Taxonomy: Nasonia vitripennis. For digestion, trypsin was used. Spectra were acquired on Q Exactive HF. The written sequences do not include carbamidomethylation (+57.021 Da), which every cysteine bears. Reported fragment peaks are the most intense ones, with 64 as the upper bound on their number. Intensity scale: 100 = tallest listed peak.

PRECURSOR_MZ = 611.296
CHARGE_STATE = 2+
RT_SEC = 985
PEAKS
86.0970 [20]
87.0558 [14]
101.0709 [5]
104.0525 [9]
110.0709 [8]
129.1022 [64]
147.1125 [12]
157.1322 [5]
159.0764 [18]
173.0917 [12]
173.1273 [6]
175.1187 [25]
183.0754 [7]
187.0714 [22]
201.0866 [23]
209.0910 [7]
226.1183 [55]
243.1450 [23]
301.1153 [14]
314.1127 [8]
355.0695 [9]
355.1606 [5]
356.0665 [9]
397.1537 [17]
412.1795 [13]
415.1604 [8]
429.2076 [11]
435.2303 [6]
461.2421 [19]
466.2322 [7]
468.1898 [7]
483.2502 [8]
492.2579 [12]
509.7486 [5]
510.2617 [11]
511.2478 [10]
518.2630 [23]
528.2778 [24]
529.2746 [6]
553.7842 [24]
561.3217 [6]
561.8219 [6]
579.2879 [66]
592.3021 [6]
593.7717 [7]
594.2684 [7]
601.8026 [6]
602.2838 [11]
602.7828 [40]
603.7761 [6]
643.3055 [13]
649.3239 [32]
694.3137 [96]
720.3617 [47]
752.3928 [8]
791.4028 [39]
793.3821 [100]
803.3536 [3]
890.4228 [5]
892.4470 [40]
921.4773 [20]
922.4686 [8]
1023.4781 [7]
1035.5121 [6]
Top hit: DANKVDSGPYR (confidence 0.99)
Chemical formula: C51H80N16O19 | Calculated mass: 1220.5786 Da | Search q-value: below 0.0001
Ion assignments: 793.3821 y7 | 694.3137 y6 | 579.2879 y5 | 602.7828 parent-NH3^2+ | 175.1187 y1 | 528.2778 b5 | 553.7842 y10^2+ | 243.1450 int NK | 518.2630 y9^2+ | 187.0714 b2 | 921.4773 y8 | 461.2421 y8^2+ | 159.0764 a2 | 87.0558 Imm-N | 301.1153 b3 | 412.1795 b4-NH3 | 643.3055 b6 | 492.2579 y4 | 602.2838 parent-H2O^2+ | 510.2617 b5-H2O | 429.2076 b4 | 511.2478 b5-NH3 | 435.2303 y3 | 1035.5121 y9 | 509.7486 y9-NH3^2+